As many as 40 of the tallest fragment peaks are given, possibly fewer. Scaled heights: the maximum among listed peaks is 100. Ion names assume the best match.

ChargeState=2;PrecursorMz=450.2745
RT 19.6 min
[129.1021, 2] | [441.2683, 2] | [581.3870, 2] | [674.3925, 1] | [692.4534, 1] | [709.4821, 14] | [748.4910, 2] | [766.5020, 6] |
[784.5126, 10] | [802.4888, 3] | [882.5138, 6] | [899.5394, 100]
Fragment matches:
* 674.3925 = y6
* 802.4888 = y7
* 581.3870 = b5
* 709.4821 = b6
* 766.5020 = b7
* 692.4534 = b6-17
* 748.4910 = b7-18
* 441.2683 = p-18^2
* 899.5394 = p
Assignment: PKRKAKGD
Conf.: confident
Formula: C38H70N14O11
Monoisotopic mass: 898.5348 Da
Precursor mass error: -0.4 ppm
Share of listed intensity explained: 88%
Cleavages seen: 5 of 7
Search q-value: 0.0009
Protein: High mobility group nucleosome-binding domain-containing protein 4 (HMGN4, O00479)
Organism: Homo sapiens

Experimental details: Species of origin: Homo sapiens. Conditions of this sample: strain: Jurkat; material: cells; health: T-cell acute lymphoblastic leukemia; treatment: lysis with sodium deoxycholate; dose: 0.25% (w/v); extract: HLA class I immunoprecipitation (W6/32); fraction: pooled even fractions. Was there a digestion step? No, the peptides were measured without protease treatment. Acquisition was done on Orbitrap Fusion Lumos.